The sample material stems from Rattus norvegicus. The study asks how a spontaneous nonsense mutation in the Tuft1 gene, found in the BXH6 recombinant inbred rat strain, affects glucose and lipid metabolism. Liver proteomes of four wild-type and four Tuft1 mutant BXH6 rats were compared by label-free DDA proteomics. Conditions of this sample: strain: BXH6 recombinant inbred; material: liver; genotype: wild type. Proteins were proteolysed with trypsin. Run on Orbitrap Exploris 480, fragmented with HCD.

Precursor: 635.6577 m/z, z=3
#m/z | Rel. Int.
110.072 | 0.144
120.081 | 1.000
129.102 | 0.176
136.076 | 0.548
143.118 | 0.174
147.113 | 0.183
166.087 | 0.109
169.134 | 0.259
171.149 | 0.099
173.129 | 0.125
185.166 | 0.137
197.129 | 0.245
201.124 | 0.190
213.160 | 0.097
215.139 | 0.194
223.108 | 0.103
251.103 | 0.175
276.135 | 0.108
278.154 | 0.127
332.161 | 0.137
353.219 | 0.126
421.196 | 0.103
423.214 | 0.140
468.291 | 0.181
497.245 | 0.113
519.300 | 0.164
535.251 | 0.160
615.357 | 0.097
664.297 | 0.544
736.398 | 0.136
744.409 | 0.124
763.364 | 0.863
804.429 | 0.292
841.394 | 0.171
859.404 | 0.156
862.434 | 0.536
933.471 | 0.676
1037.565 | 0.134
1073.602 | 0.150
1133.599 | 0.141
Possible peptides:
1. YSVFFQSLAVVEQEMK 99%
Modifications: none
Molecular formula: C88H133N19O26S
Monoisotopic mass: 1903.9390 Da
Error: +6.4 ppm
Matched intensity: 67%
Cleavages seen: 11 of 15
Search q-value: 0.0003
Protein match: 26S proteasome non-ATPase regulatory subunit 6 (Psmd6, Q6PCT9)
Protein's organism: Rattus norvegicus
Precursor neutral mass: 1903.951 Da
Explained peaks: 120.081 [immonium F], 129.102 [y1-H2O], 136.076 [immonium Y], 147.113 [y1], 173.129 [int SL-CO], 201.124 [int SL], 223.108 [a2], 251.103 [b2], 276.135 [int FQ], 278.154 [y2], 332.161 [b3-H2O], 497.245 [b4], 535.251 [y4], 664.297 [y5], 763.364 [y6], 841.394 [b7-H2O], 859.404 [b7], 862.434 [y7], 933.471 [y8], 1133.599 [y10]